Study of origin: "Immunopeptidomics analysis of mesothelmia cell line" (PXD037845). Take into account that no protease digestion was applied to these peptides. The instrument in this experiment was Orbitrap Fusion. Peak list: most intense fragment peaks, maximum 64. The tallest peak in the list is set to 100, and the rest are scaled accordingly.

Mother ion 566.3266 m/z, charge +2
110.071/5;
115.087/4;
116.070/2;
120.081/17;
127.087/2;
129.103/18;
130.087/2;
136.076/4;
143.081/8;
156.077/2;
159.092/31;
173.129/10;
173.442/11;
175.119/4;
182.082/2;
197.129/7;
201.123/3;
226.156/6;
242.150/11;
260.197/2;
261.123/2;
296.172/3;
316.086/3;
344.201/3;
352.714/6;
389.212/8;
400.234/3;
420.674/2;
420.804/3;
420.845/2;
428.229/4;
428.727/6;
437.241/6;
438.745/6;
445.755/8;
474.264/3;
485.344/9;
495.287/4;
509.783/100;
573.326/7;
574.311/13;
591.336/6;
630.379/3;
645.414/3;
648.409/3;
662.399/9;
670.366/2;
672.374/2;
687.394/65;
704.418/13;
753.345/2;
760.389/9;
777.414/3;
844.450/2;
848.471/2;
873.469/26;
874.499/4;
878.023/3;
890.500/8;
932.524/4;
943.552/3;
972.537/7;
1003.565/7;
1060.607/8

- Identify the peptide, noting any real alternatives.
  AAVWPYRRL (near certain)

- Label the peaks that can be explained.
  687.39: y5-NH3; 159.09: imm(W); 873.47: y6-NH3; 704.42: y5; 242.15: b3; 890.50: y6; 143.08: b2; 445.76: y6++; 1060.61: y8; 573.33: internal-PYRR; 972.54: y7-NH3; 352.71: y5++; 437.24: y6-NH3++; 136.08: imm(Y); 115.09: a2; 495.29: y7++; 428.23: b4; 344.20: y5-NH3++; 400.23: a4; 844.45: b7; 261.12: internal-PY

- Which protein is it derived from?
  Endoplasmic reticulum transmembrane helix translocase (ATP13A1, Q9HD20), residues 51 to 59.

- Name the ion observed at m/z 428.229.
  For m/z 428.229, the assignment is b4: the first 4 residues (AAVW), charge 1+.

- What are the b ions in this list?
  b2, b3, b4 and b7.

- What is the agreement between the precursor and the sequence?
  m/z calculated: 566.3247. Resulting error: +3.3 ppm.